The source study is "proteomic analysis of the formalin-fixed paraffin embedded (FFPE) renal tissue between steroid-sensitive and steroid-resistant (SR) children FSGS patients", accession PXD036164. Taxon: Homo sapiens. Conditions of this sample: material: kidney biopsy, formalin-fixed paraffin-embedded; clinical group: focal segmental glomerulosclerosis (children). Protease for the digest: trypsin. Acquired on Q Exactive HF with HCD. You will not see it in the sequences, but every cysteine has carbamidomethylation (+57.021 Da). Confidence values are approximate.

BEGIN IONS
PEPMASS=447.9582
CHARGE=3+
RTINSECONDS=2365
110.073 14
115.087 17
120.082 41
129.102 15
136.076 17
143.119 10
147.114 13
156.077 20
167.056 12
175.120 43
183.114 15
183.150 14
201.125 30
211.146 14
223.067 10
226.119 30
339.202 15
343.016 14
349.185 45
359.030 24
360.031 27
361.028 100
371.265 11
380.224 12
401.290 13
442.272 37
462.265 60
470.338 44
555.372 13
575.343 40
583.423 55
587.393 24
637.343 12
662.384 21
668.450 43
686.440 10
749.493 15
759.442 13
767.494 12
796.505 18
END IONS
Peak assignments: 175.120 -> y1+ +R | 349.185 -> y3+ +SS | 462.265 -> y4+ +I | 575.343 -> y5+ +L | 662.384 -> y6+ +S | 759.442 -> y7+ +P | 380.224 -> y7++ | 371.265 -> b3+ +TK(+28.03)L | 470.338 -> b4+ +V | 583.423 -> b5+ +L | 767.494 -> b7+ +PS | 749.493 -> b7-H2O+ | 442.272 -> precursor-NH3+++ | 183.114 -> internal-SL-H2O | 183.150 -> internal-LP-CO | 201.125 -> internal-SL | 211.146 -> internal-LP
Top hit: TK(+28.03)LVLPSLISSR
Match confidence: 0.85
Molecular formula: C61H112N16O17
Calculated monoisotopic mass: 1340.8391 Da
Error: +10.1 ppm
Explained intensity: 48%
Bond coverage: 8 of 11
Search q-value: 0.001
Neutral mass: 1340.853 Da
Order not fixed by the main ion series: T1-L3